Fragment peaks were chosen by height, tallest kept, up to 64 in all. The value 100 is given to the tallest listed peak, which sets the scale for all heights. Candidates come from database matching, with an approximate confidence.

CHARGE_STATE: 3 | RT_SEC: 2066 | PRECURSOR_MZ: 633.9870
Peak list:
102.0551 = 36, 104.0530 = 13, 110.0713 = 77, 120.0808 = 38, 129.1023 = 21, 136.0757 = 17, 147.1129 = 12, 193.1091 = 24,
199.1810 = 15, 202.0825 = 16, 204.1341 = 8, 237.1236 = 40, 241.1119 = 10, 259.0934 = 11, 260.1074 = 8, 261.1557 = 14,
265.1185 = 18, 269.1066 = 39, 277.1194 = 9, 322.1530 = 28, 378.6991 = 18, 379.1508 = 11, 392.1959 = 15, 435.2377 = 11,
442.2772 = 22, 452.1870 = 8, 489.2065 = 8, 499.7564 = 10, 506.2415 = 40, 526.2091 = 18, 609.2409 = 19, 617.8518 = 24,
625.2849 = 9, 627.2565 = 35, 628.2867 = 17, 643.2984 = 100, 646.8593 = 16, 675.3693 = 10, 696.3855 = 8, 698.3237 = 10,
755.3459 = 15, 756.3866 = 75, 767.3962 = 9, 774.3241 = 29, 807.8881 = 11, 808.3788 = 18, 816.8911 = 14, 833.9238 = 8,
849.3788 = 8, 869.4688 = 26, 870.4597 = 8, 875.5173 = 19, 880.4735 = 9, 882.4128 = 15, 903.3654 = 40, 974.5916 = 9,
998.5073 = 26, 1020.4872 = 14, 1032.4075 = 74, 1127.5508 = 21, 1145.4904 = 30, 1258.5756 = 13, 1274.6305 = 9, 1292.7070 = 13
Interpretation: SNYWDPYVAQYIRPK, probability 90%
Elemental formula: C90H126N22O24; Bonds covered: 6 of 14; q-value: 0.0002; Organism: Cellulophaga lytica
Annotation:
147.11,y1
875.52,y7
974.59,y8
617.85,y10^2
675.37,y11^2
202.08,b2
129.10,y1-H2O
136.08,immonium Y
Probable co-eluting peptide: HMQETFEEIIHNMGGK, 3+, precursor 634.29. Ions: y2 204.13, y3 261.16, b2 269.11, y4 392.20, y5 506.24, b4 526.21, b5 627.26, y6 643.30, y7 756.39, b6 774.32, y8 869.47, b7 903.37, y9 998.51, b8 1032.41, y10 1127.55, b10 1258.58, y11 1274.63

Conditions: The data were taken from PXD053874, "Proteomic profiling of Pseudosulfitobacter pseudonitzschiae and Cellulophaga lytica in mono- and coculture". Species listed for the study: Cellulophaga lytica and Pseudosulfitobacter pseudonitzschiae. Sample details: material: cells from agar colonies; medium: RMAR agar (1.2% agar). The digestion used trypsin. Peptides were fragmented with HCD and the spectra were recorded on Orbitrap Exploris 480.